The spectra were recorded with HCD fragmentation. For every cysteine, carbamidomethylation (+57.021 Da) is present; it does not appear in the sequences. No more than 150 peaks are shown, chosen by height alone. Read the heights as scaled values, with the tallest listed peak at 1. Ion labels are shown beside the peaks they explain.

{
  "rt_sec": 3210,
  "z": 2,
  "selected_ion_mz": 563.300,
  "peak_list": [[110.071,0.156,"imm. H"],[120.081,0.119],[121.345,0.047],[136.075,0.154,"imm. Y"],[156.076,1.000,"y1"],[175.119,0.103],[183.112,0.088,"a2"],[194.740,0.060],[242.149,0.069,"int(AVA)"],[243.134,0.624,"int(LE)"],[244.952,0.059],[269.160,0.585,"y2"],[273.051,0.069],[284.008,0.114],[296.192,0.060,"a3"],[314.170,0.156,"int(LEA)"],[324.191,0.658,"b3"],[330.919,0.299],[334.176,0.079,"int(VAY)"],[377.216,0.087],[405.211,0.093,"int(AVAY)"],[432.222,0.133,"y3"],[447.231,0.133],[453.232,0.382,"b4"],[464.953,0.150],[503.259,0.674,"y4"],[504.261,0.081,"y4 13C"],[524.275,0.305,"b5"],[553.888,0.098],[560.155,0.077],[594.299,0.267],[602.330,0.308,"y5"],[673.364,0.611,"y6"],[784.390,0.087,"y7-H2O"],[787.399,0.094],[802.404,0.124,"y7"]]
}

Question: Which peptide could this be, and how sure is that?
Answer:
- [-17.0265]-QVLEAVAYLH	very strong